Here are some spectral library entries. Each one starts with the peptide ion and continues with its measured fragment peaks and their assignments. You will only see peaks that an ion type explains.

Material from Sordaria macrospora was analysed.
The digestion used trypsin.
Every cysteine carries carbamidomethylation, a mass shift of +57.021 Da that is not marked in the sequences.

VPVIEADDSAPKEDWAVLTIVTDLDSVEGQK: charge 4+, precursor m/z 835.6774
```
243.134 -> I=2 internal IE
257.160 -> I=1 y2-H2O
275.171 -> I=1 y2
296.196 -> I=24 b3
298.140 -> I=3 internal VTD-H2O
310.211 -> I=8 internal PVI
314.207 -> I=6 internal VLT
315.169 -> I=2 y3-NH3
316.151 -> I=2 internal VTD
330.168 -> I=1 internal TDL
332.193 -> I=21 y3
381.287 -> I=3 a4
409.280 -> I=7 b4
439.255 -> I=5 internal PVIE
443.223 -> I=3 y4-H2O
445.192 -> I=2 internal TDLD
461.237 -> I=18 y4
510.289 -> I=2 internal PVIEA
538.320 -> I=7 b5
560.301 -> I=7 y5
609.360 -> I=5 b6
625.316 -> I=3 internal PVIEAD
647.338 -> I=26 y6
727.339 -> I=39 internal PKEDWA
744.357 -> I=2 y7-H2O
762.362 -> I=37 y7
826.887 -> I=2 b15++
839.408 -> I=11 b8
875.449 -> I=32 y8
908.439 -> I=6 b9-H2O
926.438 -> I=5 b9
968.496 -> I=2 b18++
979.475 -> I=12 b10-H2O
990.477 -> I=32 y9
997.481 -> I=49 b10
1091.521 -> I=100 y10
1172.572 -> I=5 y11-H2O
1190.587 -> I=64 y11
1351.673 -> I=2 b13
1386.725 -> I=2 y13-H2O
1404.703 -> I=5 y13
1723.817 -> I=44 b16
1822.883 -> I=29 b17
2019.008 -> I=34 b19-H2O
```
Estimated confidence: confident, 99%

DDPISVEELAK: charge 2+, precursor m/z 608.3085
```
84.080 -> I=2 immonium K-NH3
86.097 -> I=14 immonium L/I
88.040 -> I=1 a1
129.103 -> I=5 y1-H2O
130.086 -> I=2 y1-NH3
147.113 -> I=7 y1
183.149 -> I=49 internal PI-CO
201.122 -> I=2 y2-NH3
203.066 -> I=7 a2
211.144 -> I=17 internal PI
218.150 -> I=6 y2
231.061 -> I=7 b2
280.166 -> I=2 internal PIS-H2O
298.175 -> I=5 internal PIS
300.117 -> I=2 a3
310.102 -> I=4 b3-H2O
328.113 -> I=16 b3
331.233 -> I=5 y3
372.177 -> I=1 internal EEL
441.197 -> I=1 b4
445.194 -> I=6 internal SVEE
460.275 -> I=7 y4
484.275 -> I=2 y9-H2O++
493.280 -> I=24 y9++
589.319 -> I=10 y5
655.332 -> I=2 internal PISVEE
688.386 -> I=10 y6
775.419 -> I=100 y7
888.504 -> I=23 y8
985.555 -> I=9 y9
```
Estimated confidence: confident, 99%

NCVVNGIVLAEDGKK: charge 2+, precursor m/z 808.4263
```
129.102 -> I=8 y1-H2O
130.086 -> I=2 y1-NH3
133.043 -> I=3 immonium C(cam)
147.112 -> I=4 y1
232.110 -> I=4 internal CV-CO
247.085 -> I=10 a2
258.054 -> I=6 b2-NH3
260.106 -> I=5 internal CV
271.140 -> I=2 internal VNG
275.080 -> I=93 b2
285.155 -> I=4 internal NGI
301.151 -> I=1 internal DGK
332.229 -> I=12 y3
346.158 -> I=4 a3
357.122 -> I=8 b3-NH3
359.172 -> I=3 internal CVV
374.148 -> I=81 b3
384.222 -> I=4 internal VNGI
447.256 -> I=10 y4
456.189 -> I=3 b4-NH3
473.218 -> I=15 b4
558.289 -> I=1 y5-H2O
576.299 -> I=12 y5
587.255 -> I=1 b5
627.255 -> I=7 b6-NH3
629.322 -> I=2 y6-H2O
644.284 -> I=6 b6
647.335 -> I=25 y6
740.334 -> I=4 b7-NH3
742.400 -> I=4 y7-H2O
751.400 -> I=2 y14++
757.359 -> I=4 b7
760.417 -> I=27 y7
799.910 -> I=5 prec-NH3++
839.409 -> I=2 b8-NH3
841.473 -> I=2 y8-H2O
859.485 -> I=45 y8
972.572 -> I=13 y9
1029.594 -> I=50 y10
1125.611 -> I=4 y11-H2O
1126.612 -> I=13 y11-NH3
1143.635 -> I=97 y11
1224.683 -> I=6 y12-H2O
1225.676 -> I=11 y12-NH3
1242.703 -> I=100 y12
1324.756 -> I=6 y13-NH3
1341.770 -> I=39 y13
```
Estimated confidence: confident, 99%

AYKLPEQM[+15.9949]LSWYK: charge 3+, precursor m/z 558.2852
```
129.102 -> I=97 y1-H2O
130.087 -> I=12 y1-NH3
136.076 -> I=100 immonium Y
147.113 -> I=24 y1
159.091 -> I=28 immonium W
207.113 -> I=64 a2
235.108 -> I=9 b2
292.164 -> I=14 y2-H2O
310.175 -> I=28 y2
355.161 -> I=9 internal PEQ
363.201 -> I=2 b3
405.249 -> I=10 internal YKL
458.276 -> I=7 b4-H2O
468.281 -> I=2 internal KLPE
476.286 -> I=25 b4
496.253 -> I=11 y3
502.196 -> I=2 internal PEQM[+15.9949]
583.286 -> I=30 y4
696.370 -> I=23 y5
779.405 -> I=13 y6-CH4SO
843.403 -> I=4 y6
971.460 -> I=3 y7
1197.555 -> I=27 y9
1198.558 -> I=33 y9 M+1
```
Estimated confidence: confident, 99%